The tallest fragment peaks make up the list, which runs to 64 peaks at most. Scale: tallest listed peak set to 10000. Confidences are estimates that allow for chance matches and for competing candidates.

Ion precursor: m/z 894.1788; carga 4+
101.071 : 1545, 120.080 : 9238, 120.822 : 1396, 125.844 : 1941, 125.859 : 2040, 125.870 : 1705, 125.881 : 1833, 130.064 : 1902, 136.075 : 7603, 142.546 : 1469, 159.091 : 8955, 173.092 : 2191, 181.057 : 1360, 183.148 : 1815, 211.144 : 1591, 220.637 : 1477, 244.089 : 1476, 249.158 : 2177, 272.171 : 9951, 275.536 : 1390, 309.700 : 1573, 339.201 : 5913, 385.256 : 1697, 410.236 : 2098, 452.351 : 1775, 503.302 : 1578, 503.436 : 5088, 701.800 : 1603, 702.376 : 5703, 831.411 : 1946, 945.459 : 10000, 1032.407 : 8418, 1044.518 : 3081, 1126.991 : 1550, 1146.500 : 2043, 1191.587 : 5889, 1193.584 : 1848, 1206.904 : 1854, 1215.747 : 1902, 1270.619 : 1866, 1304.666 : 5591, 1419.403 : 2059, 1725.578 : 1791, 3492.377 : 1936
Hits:
* YLCGAHSDGQLQEGSPIQAWQLFVNEESTIPR (90%)
Modifications: none
Error: -3.7 ppm
Explained intensity: 69%
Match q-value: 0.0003
Taxon: Homo sapiens
Observed mass: 3572.686 Da
Stretches of unproven order: Y1-Q10, L11-E13, G14-Q21, E27-T29, P31-R32
Matched peaks:
101.071	imm(Q)
120.080	imm(F)
136.075	imm(Y)
159.091	imm(W)
183.148	int. PI-CO
211.144	int. PI
244.089	int. NE
249.158	a2
272.171	y2
339.201	int. PIQ
385.256	y3
410.236	int. PIQA
701.800	b13++
702.376	y6
831.411	y7
945.459	y8
1032.407	b10
1044.518	y9
1126.991	b21-NH3++
1191.587	y10
1304.666	y11

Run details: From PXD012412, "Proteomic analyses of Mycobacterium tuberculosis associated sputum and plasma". Species listed for the study: Mycobacterium tuberculosis and Homo sapiens. Recorded for this sample: extract: FASP tryptic digest. enzyme=trypsin. MS/MS on Q Exactive, fragmentation by HCD.